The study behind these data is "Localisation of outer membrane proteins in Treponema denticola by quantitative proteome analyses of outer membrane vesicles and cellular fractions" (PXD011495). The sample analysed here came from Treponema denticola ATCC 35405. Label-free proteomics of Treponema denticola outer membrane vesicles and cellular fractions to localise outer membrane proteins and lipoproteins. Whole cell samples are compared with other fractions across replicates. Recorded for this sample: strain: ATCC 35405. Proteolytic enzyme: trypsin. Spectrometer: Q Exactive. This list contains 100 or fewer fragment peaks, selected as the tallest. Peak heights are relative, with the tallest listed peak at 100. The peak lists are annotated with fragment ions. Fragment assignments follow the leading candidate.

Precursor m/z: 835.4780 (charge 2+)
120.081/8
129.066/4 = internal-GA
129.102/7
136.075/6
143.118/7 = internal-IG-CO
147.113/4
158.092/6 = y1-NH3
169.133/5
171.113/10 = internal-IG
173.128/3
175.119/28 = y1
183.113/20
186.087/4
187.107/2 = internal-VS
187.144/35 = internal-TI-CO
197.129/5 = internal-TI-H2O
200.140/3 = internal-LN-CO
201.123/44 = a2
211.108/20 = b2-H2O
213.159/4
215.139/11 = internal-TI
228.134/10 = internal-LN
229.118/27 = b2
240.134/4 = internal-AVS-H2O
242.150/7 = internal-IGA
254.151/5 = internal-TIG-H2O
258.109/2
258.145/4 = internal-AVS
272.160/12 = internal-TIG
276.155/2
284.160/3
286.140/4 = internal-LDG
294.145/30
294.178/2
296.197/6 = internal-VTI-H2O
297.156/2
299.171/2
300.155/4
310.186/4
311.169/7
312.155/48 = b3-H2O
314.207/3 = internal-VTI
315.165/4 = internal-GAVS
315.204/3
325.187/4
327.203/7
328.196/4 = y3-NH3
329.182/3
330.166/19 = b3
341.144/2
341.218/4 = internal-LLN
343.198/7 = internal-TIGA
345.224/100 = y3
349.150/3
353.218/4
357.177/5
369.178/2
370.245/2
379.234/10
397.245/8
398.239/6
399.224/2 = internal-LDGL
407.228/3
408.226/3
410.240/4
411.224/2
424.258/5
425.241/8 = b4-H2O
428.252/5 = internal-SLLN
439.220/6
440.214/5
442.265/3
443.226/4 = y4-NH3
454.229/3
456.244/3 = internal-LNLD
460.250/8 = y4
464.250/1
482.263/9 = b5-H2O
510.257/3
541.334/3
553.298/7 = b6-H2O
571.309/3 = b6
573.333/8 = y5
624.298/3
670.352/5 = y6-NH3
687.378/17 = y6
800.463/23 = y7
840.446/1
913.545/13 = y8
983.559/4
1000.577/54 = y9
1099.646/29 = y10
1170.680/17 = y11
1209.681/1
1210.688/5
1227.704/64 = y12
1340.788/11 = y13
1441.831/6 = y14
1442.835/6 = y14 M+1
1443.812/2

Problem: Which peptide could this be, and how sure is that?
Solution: EVTIGAVSLLNLDGLR (very high)

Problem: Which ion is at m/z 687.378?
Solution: m/z 687.378, ion y6, the last 6 residues (NLDGLR), charge 1+.